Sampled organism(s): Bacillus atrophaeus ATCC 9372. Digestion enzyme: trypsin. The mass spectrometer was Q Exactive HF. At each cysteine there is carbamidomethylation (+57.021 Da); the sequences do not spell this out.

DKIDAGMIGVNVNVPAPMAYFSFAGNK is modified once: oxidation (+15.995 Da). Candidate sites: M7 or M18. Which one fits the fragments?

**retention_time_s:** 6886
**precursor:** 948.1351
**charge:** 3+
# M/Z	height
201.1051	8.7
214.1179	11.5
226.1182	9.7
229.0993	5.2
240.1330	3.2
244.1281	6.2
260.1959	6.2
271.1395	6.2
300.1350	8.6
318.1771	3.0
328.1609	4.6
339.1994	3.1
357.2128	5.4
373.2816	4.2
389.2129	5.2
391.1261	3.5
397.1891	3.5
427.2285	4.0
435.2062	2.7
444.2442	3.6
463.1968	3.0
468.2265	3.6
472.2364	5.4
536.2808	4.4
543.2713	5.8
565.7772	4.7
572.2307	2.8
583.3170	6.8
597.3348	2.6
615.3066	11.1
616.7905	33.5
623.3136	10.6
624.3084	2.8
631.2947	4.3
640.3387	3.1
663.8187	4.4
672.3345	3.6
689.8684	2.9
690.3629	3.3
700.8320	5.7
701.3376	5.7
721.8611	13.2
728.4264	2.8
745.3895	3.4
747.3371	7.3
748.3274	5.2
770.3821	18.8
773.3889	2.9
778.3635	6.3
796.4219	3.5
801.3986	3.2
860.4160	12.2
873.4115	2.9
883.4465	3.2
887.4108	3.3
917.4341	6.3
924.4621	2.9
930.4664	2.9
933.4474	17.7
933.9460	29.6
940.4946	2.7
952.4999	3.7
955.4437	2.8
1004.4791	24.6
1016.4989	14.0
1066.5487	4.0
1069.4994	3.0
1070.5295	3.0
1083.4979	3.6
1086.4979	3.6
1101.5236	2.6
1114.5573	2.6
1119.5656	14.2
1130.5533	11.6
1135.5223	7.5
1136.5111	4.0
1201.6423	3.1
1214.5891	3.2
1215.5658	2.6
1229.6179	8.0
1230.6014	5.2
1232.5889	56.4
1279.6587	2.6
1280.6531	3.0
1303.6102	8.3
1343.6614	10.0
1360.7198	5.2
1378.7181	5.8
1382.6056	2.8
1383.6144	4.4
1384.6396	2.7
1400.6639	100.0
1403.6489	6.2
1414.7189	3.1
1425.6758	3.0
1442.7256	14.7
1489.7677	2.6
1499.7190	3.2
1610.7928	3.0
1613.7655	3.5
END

What is seen for y11++ at 616.7905, y11 at 1232.5889 and y13 at 1400.6639 fits M7 and does not fit M18. The modified residue is M7: DKIDAGM[+15.9949]IGVNVNVPAPMAYFSFAGNK.

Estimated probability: 99%
Explained peaks: 318.1771 [y3] | 389.2129 [y4] | 536.2808 [y5] | 623.3136 [y6] | 770.3821 [y7] | 933.4474 [y8] | 1004.4791 [y9] | 1135.5223 [y10] | 1232.5889 [y11] | 616.7905 [y11++] | 1303.6102 [y12] | 1400.6639 [y13] | 700.8320 [y13++] | 1499.7190 [y14] | 1613.7655 [y15] | 244.1281 [b2] | 357.2128 [b3] | 472.2364 [b4] | 543.2713 [b5] | 747.3371 [b7] | 860.4160 [b8] | 917.4341 [b9] | 1016.4989 [b10] | 1130.5533 [b11] | 565.7772 [b11++] | 1229.6179 [b12] | 615.3066 [b12++] | 1343.6614 [b13] | 672.3345 [b13++] | 1442.7256 [b14] | 721.8611 [b14++] | 1610.7928 [b16] | 1215.5658 [y11-NH3] | 1383.6144 [y13-NH3] | 226.1182 [b2-H2O] | 339.1994 [b3-H2O] | 796.4219 [b8-CH4SO] | 1066.5487 [b11-CH4SO] | 1279.6587 [b13-CH4SO] | 663.8187 [b13-NH3++] | 1101.5236 [b21-H2O++] | 444.2442 [a4] | 201.1051 [int(PM-CO)] | 214.1179 [int(VN)] | 229.0993 [int(PM)] | 271.1395 [int(GVN)] | 300.1350 [int(APM)] | 328.1609 [int(NVN)] | 391.1261 [int(DAGM[+15.9949])] | 397.1891 [int(PAPM)] | 427.2285 [int(VNVN)] | 463.1968 [int(PMAY)] | 468.2265 [int(PAPMA)] | 701.3376 [y13++ 13C] | 1280.6531 [b13-CH4SO 13C]